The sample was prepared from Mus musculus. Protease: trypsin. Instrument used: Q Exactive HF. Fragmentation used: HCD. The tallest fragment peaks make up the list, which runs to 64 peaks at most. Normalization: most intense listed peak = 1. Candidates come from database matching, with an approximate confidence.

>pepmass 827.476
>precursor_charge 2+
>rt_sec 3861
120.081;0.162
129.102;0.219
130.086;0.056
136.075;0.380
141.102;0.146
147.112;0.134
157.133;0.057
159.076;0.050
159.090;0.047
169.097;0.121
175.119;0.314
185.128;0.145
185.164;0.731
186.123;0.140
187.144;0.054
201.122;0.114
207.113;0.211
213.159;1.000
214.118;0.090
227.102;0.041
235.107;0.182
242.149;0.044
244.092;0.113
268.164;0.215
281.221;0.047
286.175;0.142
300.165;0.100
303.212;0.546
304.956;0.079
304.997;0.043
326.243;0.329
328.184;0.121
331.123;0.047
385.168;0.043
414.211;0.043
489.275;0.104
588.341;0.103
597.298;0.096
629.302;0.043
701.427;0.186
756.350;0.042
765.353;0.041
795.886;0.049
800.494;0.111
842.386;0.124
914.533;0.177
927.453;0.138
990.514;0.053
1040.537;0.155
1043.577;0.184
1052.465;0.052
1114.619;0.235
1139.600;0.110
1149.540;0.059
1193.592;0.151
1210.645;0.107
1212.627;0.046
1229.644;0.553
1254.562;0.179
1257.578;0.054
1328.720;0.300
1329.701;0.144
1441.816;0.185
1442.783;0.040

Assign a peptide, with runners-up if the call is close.
1. VIIVDAENVLVADKR | 99%

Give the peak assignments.
ion	m/z
y1+	175.119
y2+	303.212
y4+	489.275
y5+	588.341
y6+	701.427
y7+	800.494
y8+	914.533
y9+	1043.577
y10+	1114.619
y11+	1229.644
y12+	1328.720
b2+	213.159
b3+	326.243
y11-NH3+	1212.627
a2+	185.164
NV-CO internal	186.123
NV internal	214.118
EN internal	244.092
IVD internal	328.184

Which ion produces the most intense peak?
That peak, m/z 213.159, is b2+: the first 2 residues (VI), charge 1+.

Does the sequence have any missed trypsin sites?
The sequence shows 1: after K14.

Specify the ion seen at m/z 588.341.
What appears at m/z 588.341 is y5+, namely the last 5 residues (VADKR), charge 1+.